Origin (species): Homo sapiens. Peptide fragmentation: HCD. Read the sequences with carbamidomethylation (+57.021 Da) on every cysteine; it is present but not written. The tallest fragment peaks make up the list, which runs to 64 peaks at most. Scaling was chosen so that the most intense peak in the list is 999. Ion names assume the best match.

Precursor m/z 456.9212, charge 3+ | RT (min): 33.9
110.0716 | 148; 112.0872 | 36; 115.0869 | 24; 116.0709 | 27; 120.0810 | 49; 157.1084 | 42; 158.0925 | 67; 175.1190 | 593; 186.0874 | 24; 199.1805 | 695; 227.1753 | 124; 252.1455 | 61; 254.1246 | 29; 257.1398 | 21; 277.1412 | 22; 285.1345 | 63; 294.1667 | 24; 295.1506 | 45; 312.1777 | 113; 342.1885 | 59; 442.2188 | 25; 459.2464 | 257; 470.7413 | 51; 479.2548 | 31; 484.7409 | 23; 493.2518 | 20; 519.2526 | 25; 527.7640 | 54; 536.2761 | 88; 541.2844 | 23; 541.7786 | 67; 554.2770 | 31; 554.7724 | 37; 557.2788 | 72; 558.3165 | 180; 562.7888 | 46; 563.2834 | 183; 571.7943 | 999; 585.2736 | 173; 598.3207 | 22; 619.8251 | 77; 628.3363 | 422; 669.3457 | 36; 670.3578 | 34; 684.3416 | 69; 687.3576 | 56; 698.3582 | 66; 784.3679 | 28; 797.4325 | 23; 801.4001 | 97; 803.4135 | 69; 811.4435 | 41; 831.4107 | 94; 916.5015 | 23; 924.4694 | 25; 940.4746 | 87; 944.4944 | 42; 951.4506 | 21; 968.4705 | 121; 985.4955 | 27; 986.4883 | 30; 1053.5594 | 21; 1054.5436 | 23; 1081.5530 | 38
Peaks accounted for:
175.1190 y1+
312.1777 y2+
459.2464 y3+
558.3165 y4+
687.3576 y5+
801.4001 y6+
479.2548 y7++
536.2761 y8++
571.7943 y9++
628.3363 y10++
227.1753 b2+
811.4435 b7+
157.1084 y1-H2O+
158.0925 y1-NH3+
294.1667 y2-H2O+
295.1506 y2-NH3+
442.2188 y3-NH3+
541.2844 y4-NH3+
669.3457 y5-H2O+
784.3679 y6-NH3+
940.4746 y7-NH3+
470.7413 y7-NH3++
527.7640 y8-NH3++
562.7888 y9-H2O++
563.2834 y9-NH3++
619.8251 y10-NH3++
199.1805 a2+
186.0874 internal AN
257.1398 internal FH-CO
285.1345 internal FH
342.1885 internal ANR
110.0716 H immonium
112.0872 R-NH3 immonium
120.0810 F immonium
Best candidate: LLANRNEVFHR, probability 99%
Modified residues: none; Chemical formula: C60H97N21O16; Backbone bonds with an ion: 10 of 10; Protein match: Glutaryl-CoA dehydrogenase, mitochondrial (GCDH, Q92947); Location: 84-94; Organism: Homo sapiens